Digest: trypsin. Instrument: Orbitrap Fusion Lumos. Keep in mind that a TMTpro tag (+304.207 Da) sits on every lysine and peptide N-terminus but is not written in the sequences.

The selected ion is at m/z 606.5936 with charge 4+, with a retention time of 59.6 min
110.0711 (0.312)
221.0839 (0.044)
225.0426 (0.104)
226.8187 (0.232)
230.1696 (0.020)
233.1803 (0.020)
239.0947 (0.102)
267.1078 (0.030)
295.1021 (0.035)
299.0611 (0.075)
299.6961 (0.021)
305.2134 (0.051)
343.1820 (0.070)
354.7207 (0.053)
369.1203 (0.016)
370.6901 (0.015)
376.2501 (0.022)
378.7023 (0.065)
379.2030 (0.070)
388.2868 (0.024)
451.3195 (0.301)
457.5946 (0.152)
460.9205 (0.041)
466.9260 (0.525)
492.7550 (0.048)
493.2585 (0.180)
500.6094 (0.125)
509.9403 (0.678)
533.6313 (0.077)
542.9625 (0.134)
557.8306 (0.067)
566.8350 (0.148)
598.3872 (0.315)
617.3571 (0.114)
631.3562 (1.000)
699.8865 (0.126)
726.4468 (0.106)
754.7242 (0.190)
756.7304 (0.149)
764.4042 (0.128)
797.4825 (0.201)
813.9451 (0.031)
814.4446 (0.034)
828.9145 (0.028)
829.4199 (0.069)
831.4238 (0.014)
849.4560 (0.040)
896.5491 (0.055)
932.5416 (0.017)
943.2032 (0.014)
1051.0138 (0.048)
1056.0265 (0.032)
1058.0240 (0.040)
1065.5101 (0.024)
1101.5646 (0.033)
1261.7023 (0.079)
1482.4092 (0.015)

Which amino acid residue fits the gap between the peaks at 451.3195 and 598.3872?
With a residue mass of 147.0684, phenylalanine (F) matches the gap of 147.0677.

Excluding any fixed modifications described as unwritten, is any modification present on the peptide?
Negative.

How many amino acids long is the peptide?
It has 16 residues.

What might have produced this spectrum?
{"RLAGETLSEHEVAQFK": "secure, 99%"}

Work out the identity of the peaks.
631.3562 = b9++, 509.9403 = b11+++, 466.9260 = b10+++, 598.3872 = y2, 110.0711 = imm(H), 451.3195 = y1, 797.4825 = y4, 566.8350 = b8++, 542.9625 = b12+++, 764.4042 = b11++, 699.8865 = b10++, 726.4468 = y3, 1261.7023 = b9, 557.8306 = b8-H2O++, 896.5491 = y5, 305.2134 = tag ion, 849.4560 = b13++, 814.4446 = b12++ iso1, 813.9451 = b12++, 267.1078 = internal EH, 299.6961 = y2++, 932.5416 = b6

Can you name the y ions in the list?
y1, y2, y3, y4 and y5.

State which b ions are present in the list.
b6, b8, b9, b10, b11, b12 and b13.